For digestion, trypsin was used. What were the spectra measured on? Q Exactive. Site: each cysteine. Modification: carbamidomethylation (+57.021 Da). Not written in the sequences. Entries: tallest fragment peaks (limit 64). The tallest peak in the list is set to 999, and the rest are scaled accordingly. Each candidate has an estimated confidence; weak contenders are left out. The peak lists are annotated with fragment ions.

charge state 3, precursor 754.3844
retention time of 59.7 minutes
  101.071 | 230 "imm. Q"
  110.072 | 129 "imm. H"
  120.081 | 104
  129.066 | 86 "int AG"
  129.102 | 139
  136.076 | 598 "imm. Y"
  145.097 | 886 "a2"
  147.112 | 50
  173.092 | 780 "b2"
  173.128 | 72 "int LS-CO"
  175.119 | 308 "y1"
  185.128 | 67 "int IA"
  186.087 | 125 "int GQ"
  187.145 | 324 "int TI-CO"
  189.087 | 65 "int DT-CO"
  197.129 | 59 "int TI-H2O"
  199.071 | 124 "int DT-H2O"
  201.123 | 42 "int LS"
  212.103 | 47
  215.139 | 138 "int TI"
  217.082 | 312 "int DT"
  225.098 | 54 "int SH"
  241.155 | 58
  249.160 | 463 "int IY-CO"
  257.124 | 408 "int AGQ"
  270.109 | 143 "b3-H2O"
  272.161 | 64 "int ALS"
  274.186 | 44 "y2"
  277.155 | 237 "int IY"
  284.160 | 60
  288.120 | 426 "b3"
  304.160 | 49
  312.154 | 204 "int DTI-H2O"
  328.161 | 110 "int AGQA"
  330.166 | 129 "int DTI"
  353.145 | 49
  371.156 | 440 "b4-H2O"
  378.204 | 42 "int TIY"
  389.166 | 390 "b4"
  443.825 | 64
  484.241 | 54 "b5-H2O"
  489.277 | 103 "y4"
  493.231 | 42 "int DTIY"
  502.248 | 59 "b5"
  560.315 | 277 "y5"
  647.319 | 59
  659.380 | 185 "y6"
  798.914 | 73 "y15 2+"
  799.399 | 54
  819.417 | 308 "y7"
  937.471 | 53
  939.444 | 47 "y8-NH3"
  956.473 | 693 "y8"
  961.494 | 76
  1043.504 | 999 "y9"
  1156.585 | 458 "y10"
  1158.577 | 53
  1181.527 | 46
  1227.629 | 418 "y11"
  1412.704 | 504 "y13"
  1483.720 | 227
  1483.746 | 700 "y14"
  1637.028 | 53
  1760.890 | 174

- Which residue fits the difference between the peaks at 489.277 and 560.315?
  For a gap of 71.038, the match is alanine (A), with residue mass 71.037.

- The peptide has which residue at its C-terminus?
  It is arginine (R).

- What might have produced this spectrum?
  TADTIYIAGQALSHCVANTVR
Confidence: 99%

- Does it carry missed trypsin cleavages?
  Zero missed sites.